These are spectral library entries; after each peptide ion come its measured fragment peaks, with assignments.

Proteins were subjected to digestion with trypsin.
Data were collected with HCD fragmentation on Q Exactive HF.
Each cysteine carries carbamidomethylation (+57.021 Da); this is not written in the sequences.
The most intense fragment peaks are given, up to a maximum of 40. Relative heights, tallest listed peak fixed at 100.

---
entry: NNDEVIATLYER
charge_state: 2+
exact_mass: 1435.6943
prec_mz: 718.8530
mz_values: [120.081,129.102,136.076,147.113,159.091,167.045,175.119,184.072,195.040,201.123,207.113,212.067,229.093,230.076,235.108,245.076,304.162,310.067,327.094,344.117,359.120,428.141,439.111,445.167,450.200,456.137,467.226,473.163,555.204,572.230,580.310,681.358,752.394,860.465,865.479,964.547,1057.508,1075.579,1093.588,1208.618]
intensity_values: [11,10,13,5,10,5,29,19,9,5,8,23,34,7,6,7,4,14,20,19,8,7,8,4,6,17,11,23,6,6,11,27,74,5,100,45,7,5,27,30]
ann: [null,null,"immonium Y",null,null,null,"y1",null,null,null,null,"b2-NH3","b2","int. ND",null,"int. DE","y2",null,"b3-NH3","b3","int. NDE",null,null,"a4","y3-NH3","b4-NH3","y3","b4","b5-NH3","b5","y4","y5","y6",null,"y7","y8",null,"y9-H2O","y9","y10"]
Confidence: firm

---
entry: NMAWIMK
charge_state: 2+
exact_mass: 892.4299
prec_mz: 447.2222
mz_values: [120.081,125.071,129.102,130.066,130.086,132.081,136.076,147.113,153.066,159.059,159.076,159.092,170.092,173.075,175.119,184.043,187.087,187.145,199.181,201.070,201.123,217.137,218.096,228.624,229.065,230.129,246.090,258.124,260.143,272.176,278.154,283.074,300.171,317.128,371.206,389.162,391.238,577.317,648.352,664.369]
intensity_values: [41,15,59,9,39,7,19,64,27,20,5,43,100,5,8,7,9,6,9,5,25,8,45,12,14,6,17,50,8,15,66,28,12,6,18,6,21,19,26,6]
ann: [null,null,"y1-H2O",null,"y1-NH3",null,null,"y1",null,null,null,"immonium W",null,null,null,null,null,null,null,null,null,null,"a2",null,"b2-NH3",null,"b2",null,"y2-H2O",null,"y2",null,null,"b3","int. AWI","int. MAW","y3","y4","y5",null]
Confidence: firm

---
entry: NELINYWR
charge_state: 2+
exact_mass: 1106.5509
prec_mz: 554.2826
mz_values: [120.081,129.102,130.065,130.086,136.076,147.113,157.061,158.092,159.091,171.077,173.129,175.119,181.061,183.149,185.056,198.087,199.071,199.180,211.144,215.139,216.098,226.083,228.135,233.129,244.093,298.139,323.123,340.150,344.174,357.177,361.199,524.262,621.279,638.304,718.431,751.388,847.463,864.474,1003.499,1010.531]
intensity_values: [32,34,11,8,33,16,15,11,18,15,24,60,16,21,19,9,29,17,13,8,88,36,11,23,100,9,10,9,19,43,16,20,13,87,8,97,17,76,24,10]
ann: [null,null,null,null,"immonium Y",null,null,"y1-NH3","immonium W",null,null,"y1",null,null,null,null,null,null,null,null,"a2","b2-H2O","int. IN",null,"b2",null,null,"b3-NH3","y2-NH3","b3","y2","y3","y4-NH3","y4",null,"y5",null,"y6",null,null]
Confidence: firm